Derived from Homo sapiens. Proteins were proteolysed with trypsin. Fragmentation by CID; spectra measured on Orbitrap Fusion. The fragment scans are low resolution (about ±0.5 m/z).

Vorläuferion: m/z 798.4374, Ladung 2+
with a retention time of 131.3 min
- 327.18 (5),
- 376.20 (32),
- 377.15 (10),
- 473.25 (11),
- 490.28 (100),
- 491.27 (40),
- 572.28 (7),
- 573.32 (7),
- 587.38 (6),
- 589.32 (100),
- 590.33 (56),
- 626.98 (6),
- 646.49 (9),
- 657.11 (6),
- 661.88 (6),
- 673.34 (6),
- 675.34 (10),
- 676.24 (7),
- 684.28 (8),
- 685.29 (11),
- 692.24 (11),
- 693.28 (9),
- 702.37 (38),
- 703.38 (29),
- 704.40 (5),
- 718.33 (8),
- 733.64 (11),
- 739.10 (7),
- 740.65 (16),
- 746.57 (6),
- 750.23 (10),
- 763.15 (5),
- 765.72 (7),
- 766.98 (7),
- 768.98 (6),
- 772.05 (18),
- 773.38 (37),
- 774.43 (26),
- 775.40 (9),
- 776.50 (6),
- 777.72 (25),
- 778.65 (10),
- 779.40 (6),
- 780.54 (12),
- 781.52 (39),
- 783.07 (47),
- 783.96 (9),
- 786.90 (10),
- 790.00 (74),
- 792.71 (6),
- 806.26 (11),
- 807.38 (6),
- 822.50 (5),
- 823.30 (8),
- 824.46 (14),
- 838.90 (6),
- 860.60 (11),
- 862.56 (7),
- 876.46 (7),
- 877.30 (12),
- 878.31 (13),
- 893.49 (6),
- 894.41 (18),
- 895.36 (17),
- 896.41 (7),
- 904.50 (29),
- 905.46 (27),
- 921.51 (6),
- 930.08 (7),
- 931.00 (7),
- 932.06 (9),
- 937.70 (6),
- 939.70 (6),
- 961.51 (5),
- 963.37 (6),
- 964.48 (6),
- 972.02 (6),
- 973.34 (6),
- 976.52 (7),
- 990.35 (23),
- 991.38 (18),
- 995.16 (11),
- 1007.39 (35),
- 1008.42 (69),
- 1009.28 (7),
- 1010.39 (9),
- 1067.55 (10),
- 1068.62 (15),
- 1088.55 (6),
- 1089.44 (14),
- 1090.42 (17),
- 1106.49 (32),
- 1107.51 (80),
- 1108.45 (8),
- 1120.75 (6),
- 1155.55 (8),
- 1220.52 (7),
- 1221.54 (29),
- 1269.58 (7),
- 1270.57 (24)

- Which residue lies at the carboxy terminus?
  The residue is lysine (K).

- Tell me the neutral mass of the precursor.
  By the relation M = (m/z − 1.00728) × 2, M is 1594.860 Da.

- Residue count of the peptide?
  Length: 12 residues.

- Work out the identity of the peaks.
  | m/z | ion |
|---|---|
| 327.18 | b3+ |
| 376.20 | y1+ |
| 377.15 | y1+ isotope |
| 473.25 | y2-NH3+ |
| 490.28 | y2+ |
| 491.27 | y2+ isotope |
| 572.28 | y3-NH3+ |
| 589.32 | y3+ |
| 685.29 | y4-NH3+ or y10++ |
| 692.24 | b6+ |
| 702.37 | y4+ |
| 773.38 | y5+ |
| 806.26 | b7-NH3+ |
| 807.38 | b7-NH3+ isotope |
| 823.30 | b7+ |
| 877.30 | b8-NH3+ |
| 894.41 | b8+ |
| 904.50 | y6+ |
| 990.35 | b9-NH3+ |
| 991.38 | b9-NH3+ isotope |
| 1007.39 | b9+ |
| 1067.55 | y7+ |
| 1088.55 | b10-H2O+ |
| 1089.44 | b10-NH3+ |
| 1106.49 | b10+ |
| 1220.52 | b11+ |
| 1269.58 | y9+ |

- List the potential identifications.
    NLVDSYMAIVNK[TMT6plex] (0.99)